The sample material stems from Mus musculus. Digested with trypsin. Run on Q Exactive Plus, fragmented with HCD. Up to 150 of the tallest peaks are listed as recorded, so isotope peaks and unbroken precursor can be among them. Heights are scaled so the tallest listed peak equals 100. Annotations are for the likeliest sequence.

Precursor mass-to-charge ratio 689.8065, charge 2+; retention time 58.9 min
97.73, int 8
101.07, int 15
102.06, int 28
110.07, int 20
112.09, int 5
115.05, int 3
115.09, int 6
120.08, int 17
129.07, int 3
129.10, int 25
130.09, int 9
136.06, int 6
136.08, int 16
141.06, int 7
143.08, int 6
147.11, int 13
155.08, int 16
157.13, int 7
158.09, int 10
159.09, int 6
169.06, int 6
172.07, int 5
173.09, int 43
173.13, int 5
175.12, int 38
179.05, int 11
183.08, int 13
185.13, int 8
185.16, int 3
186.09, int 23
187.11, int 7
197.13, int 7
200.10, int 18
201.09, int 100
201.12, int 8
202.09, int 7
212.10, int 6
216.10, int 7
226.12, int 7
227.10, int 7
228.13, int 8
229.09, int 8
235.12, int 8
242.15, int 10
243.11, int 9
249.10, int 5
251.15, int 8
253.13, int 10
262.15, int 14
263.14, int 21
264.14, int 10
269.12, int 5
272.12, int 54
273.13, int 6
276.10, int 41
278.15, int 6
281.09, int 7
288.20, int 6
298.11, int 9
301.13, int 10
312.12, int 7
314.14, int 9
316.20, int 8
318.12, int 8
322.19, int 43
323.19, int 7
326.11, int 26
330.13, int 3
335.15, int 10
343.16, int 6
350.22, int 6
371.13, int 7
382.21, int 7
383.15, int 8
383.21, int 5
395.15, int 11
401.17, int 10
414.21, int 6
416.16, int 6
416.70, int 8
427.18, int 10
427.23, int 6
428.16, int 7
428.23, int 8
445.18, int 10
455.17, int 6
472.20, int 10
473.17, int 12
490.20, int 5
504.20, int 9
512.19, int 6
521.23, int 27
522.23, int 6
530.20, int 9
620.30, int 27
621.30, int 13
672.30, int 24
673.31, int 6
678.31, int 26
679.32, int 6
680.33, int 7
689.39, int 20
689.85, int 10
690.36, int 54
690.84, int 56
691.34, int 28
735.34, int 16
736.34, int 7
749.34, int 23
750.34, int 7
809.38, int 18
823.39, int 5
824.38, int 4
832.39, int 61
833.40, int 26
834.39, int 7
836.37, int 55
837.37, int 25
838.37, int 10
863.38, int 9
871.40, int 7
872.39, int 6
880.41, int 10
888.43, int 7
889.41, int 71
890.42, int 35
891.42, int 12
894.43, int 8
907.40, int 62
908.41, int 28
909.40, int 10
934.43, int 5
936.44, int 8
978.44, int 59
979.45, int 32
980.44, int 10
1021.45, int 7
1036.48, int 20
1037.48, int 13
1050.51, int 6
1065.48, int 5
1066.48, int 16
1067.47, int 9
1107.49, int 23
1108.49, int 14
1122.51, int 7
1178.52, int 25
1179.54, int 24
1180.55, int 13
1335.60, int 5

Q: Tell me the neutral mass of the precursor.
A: Neutral mass = 2 × (m/z − 1.00728) = 1377.598 Da.

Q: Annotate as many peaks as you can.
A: 175.12 y1 +R; 335.15 y2 +C[Carbamidomethyl]; 521.23 y3 +W; 620.30 y4 +V; 749.34 y5 +E; 836.37 y6 +S; 907.40 y7 +A; 978.44 y8 +A; 1107.49 y9 +E; 1178.52 y10 +A; 201.09 b2 +AE; 272.12 b3 +A; 401.17 b4 +E; 472.20 b5 +A; 158.09 y1-NH3; 318.12 y2-NH3; 504.20 y3-NH3; 183.08 b2-H2O; 383.15 b4-H2O; 173.09 a2; 115.09 AA-CO internal; 143.08 AA internal; 312.12 EAE-H2O internal; 330.13 EAE internal; 343.16 AEAA internal; 102.06 immonium E; 112.09 immonium R-NH3; 159.09 immonium W; 202.09 b2 M+1; 273.13 b3 M+1; 522.23 y3 M+1; 621.30 y4 M+1; 750.34 y5 M+1; 837.37 y6 M+1; 838.37 y6 M+2; 908.41 y7 M+1; 909.40 y7 M+2; 979.45 y8 M+1; 1108.49 y9 M+1

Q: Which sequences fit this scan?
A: AEAEAASEVWC[Carbamidomethyl]R [firm]

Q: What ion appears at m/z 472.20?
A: Identity of m/z 472.20: b5 - the first 5 residues (AEAEA), charge 1+.

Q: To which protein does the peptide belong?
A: Arf-GAP domain and FG repeat-containing protein 2 (Agfg2, Q80WC7), residues 20 to 31.

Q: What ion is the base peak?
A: That peak, m/z 201.09, is b2: the first 2 residues (AE), charge 1+.

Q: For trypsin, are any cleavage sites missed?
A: There are none.